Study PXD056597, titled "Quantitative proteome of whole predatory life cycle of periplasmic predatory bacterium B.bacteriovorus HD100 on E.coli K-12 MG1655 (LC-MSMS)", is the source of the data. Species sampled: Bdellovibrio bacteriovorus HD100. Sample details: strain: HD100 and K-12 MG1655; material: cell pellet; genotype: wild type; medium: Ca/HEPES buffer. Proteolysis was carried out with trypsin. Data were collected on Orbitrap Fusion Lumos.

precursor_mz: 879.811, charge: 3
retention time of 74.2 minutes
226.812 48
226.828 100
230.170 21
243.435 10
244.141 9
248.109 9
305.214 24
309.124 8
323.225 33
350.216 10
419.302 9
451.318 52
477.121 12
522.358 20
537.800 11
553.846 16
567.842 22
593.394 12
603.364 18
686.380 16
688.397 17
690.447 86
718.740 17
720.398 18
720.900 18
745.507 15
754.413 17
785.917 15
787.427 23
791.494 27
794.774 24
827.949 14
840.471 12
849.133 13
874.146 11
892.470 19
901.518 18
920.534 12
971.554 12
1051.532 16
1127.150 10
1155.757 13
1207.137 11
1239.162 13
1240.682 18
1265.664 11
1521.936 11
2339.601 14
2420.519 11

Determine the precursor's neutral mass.
The value is 2636.411 Da, the product of (m/z − 1.00728) and 3.

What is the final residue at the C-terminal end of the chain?
Lysine [K].

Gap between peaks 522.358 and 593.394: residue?
Measured gap 71.036 versus residue mass 71.037: a match to alanine (A).

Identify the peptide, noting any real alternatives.
#1 [TMTpro]-K[TMTpro]SYFAM[Oxidation]SMFETPAAK[TMTpro] (confidence 0.90)
#2 [TMTpro]-K[TMTpro]SYFAMSM[Oxidation]FETPAAK[TMTpro] (confidence 0.05)

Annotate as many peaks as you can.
{"690.447": "y4+", "451.318": "y1+", "791.494": "y5+", "305.214": "intact tag", "567.842": "b4++", "522.358": "y2+", "603.364": "b5++", "720.900": "b7++ 13C", "720.398": "b7++", "785.917": "b8++", "593.394": "y3+", "920.534": "y6+", "874.146": "prec-NH3+++"}

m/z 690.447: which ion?
The peak at m/z 690.447 is assigned to y4+, which represents the last 4 residues (PAAK), charge 1+.

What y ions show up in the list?
y1, y2, y3, y4, y5 and y6.

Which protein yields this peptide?
Fibronectin type-III domain-containing protein (Bd3610, Q6MHD9), residues 144 to 158.

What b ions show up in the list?
b4, b5, b7 and b8.